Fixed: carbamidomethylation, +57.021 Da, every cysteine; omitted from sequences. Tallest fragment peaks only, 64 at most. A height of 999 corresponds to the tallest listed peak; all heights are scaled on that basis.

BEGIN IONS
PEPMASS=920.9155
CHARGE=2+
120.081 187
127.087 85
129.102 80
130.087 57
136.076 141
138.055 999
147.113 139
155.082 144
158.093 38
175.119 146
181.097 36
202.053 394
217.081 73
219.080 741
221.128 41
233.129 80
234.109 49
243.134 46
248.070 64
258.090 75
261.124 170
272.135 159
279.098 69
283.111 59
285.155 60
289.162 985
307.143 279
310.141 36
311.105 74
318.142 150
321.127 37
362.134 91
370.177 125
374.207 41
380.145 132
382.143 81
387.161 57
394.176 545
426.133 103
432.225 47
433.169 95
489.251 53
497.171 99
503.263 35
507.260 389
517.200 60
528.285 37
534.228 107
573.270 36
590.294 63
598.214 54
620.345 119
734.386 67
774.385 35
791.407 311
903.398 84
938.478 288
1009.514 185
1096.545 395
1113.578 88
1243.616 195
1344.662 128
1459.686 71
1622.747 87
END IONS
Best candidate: AM(+15.99)YDTFSAFGNILSCK (near certain, 99%)
Chemical formula: C81H121N19O26S2; Monoisotopic mass: 1839.8172 Da; Error: -0.4 ppm; From protein: Polyadenylate-binding protein (LOC118279494, A0A2H1W6T4); Location: 114-129; Species: Spodoptera frugiperda; Neutral mass: 1839.816 Da; Residues whose order the peaks leave open: A1-M2
Annotation:
mz,ion
120.081,immonium F
129.102,y1-H2O
130.087,y1-NH3
136.076,immonium Y
147.113,y1
155.082,b2-CH4SO
217.081,DT internal
219.080,b2
248.070,SC internal
279.098,YD internal
283.111,M(+15.99)Y-CO internal
285.155,GNI internal
307.143,y2
311.105,M(+15.99)Y internal
318.142,b3-CH4SO
362.134,YDT-H2O internal
380.145,YDT internal
382.143,b3
394.176,y3
426.133,M(+15.99)YD internal
432.225,FGNI internal
433.169,b4-CH4SO
489.251,y4-H2O
497.171,b4
507.260,y4
598.214,b5
620.345,y5
734.386,y6
774.385,y7-NH3
791.407,y7
938.478,y8
1009.514,y9
1096.545,y10
1243.616,y11
1344.662,y12
1459.686,y13
1622.747,y14

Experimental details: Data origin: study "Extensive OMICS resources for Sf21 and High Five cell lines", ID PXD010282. Species in the dataset: Spodoptera frugiperda and Trichoplusia ni. Recorded for this sample: strain: Sf21; material: cells; extract: tryptic peptides, high pH reversed-phase prefractionated; method: MaxQuant Andromeda peak list, HCD FTMS. The proteins underwent trypsin digestion. Note that fragments of known charge are reported as if singly charged.